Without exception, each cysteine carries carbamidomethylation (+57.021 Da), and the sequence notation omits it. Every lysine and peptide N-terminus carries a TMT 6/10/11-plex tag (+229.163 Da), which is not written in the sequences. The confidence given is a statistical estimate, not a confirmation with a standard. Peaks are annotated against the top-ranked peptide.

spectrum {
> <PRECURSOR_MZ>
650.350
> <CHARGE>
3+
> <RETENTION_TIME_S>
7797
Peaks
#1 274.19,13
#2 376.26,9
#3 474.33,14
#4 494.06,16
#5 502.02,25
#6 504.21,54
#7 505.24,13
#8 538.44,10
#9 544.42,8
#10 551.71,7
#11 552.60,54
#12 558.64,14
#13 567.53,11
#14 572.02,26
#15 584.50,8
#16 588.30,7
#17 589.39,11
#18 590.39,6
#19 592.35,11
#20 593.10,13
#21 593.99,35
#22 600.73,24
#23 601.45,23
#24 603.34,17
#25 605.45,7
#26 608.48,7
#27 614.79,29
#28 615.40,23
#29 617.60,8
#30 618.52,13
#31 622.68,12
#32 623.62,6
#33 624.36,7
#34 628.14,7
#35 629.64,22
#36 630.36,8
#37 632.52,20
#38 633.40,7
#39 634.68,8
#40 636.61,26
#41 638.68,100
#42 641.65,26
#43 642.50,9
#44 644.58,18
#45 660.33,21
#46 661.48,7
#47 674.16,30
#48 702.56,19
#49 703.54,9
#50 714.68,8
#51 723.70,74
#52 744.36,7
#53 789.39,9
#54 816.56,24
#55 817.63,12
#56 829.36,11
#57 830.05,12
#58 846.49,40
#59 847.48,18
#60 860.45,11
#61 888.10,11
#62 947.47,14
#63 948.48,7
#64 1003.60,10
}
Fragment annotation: 274.19 (y2 +VR); 504.21 (y4 +N[Deamidated]D); 603.34 (y5 +V); 660.33 (y6 +G); 789.39 (y7 +E); 846.49 (y8 +G); 947.47 (y9 +T); 474.33 (y9(2+)); 567.53 (y10(2+) +W); 624.36 (y11(2+) +N); 589.39 (b3 +FVL); 702.56 (b4 +I); 816.56 (b5 +N); 552.60 (b7(2+) +WT); 674.16 (b10(2+) +GEG); 723.70 (b11(2+) +V); 888.10 (b14(2+) +N[Deamidated]DV); 572.02 (b8-H2O(2+)); 829.36 (y8-NH3 or b13-H2O(2+)); 644.58 (precursor-H2O(3+)); 505.24 (y4 isotope); 661.48 (y6 isotope); 703.54 (b4 isotope); 817.63 (b5 isotope); 847.48 (y8 isotope); 948.48 (y9 isotope)
Ranked matches: {"FVLINWTGEGVN[Deamidated]DVR": 0.95}
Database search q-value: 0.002; Protein's organism: Homo sapiens; Observed mass: 1948.028 Da

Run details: Organism: Homo sapiens. Experimental condition: fraction: 2. Protease used: trypsin. The measurements used Orbitrap Fusion Lumos as the mass spectrometer and CID for fragmentation. Fragment tolerance: 0.5 m/z.